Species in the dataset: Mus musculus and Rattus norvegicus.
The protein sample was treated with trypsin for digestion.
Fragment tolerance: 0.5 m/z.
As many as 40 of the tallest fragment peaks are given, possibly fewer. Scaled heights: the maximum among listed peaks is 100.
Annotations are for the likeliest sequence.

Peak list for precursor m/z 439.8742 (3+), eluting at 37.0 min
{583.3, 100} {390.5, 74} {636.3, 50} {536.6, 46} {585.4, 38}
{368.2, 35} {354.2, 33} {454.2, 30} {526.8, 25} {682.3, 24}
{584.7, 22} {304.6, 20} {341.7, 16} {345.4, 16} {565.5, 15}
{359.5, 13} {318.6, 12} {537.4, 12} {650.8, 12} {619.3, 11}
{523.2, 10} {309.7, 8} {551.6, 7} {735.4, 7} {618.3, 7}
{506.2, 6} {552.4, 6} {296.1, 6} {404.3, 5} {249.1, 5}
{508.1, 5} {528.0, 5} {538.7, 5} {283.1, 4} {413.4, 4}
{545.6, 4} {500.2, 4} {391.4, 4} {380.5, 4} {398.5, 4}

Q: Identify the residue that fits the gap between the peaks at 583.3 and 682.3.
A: The match is valine (V): gap 99.0, residue mass 99.1.

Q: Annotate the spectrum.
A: y3 +FC[Carbamidomethyl]K at 454.2, y4 +E at 583.3, y5 +V at 682.3, y5(2+) at 341.7, y6(2+) +L at 398.5, y8(2+) +PC[Carbamidomethyl] at 526.8, b4 at 523.2, b5 +L at 636.3, b5(2+) at 318.6, b6 +V at 735.4, b6(2+) at 368.2, b2-NH3 at 249.1, b5-H2O at 618.3, b5-NH3 at 619.3, b5-H2O(2+) at 309.7

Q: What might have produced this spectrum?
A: QHPC[Carbamidomethyl]LVEFC[Carbamidomethyl]K
ID confidence: 99%
Alternatives: none

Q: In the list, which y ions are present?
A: y3, y4, y5, y6 and y8.